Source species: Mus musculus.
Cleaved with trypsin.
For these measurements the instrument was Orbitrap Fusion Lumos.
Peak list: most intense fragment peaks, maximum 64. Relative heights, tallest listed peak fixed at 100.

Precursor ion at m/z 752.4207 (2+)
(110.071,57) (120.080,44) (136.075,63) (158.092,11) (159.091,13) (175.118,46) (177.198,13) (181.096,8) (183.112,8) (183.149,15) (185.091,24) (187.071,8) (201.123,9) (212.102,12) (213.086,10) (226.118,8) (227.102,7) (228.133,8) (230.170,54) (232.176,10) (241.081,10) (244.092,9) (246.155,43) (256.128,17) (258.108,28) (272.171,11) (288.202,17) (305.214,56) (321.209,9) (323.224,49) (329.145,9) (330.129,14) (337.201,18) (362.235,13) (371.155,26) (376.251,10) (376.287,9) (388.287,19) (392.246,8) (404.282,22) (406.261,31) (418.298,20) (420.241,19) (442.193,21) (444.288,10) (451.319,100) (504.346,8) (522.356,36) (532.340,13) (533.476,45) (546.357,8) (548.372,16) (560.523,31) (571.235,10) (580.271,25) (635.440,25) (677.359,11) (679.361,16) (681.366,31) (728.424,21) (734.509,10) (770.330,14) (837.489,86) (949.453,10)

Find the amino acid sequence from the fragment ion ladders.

Precursor at m/z 752.4207 and 2+, hence neutral mass 1502.827 Da.

y series (read from the C-terminus; start 19.018, water plus a proton):
y1 451.319: +432.301 = K(+304.21)
y2 522.356: +71.037 = A
y3 635.440: +113.084 = L/I
y4 734.509: +99.069 = V
From the last y ion to the intact peptide (MH+): 769.33 = a gap (residues unknown)

b series, N-terminal residue first, counted from a proton (1.007):
b2 185.091: +184.084 = a gap that could be P + S
b3 256.128: +71.037 = A
b4 371.155: +115.027 = D
b5 442.193: +71.038 = A
b6 571.235: +129.042 = E
b8 770.330: +199.095 = a gap that could be A + Q

That gives (184.084 Da)ADAE(199.095 Da)VLAK[TMTpro]; these steps do not settle the rest. Mass does not tell L from I, so L stands for either.

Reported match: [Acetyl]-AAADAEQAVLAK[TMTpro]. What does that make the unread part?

[Acetyl]-AA accounts for the 184.084 gap (calc. 184.085).
QA accounts for the 199.095 gap (calc. 199.096).
The whole peptide comes to 1502.827 Da, against 1502.827 measured.

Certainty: 99%
Peak annotations:
b2	185.091
a3	228.133
b3	256.128
internal-AAD	258.108
whole tag	305.214
internal-AEQ	329.145
b4	371.155
b5	442.193
y1	451.319
y2-18	504.346
y2	522.356
b6	571.235
y3	635.440
y4	734.509
b8	770.330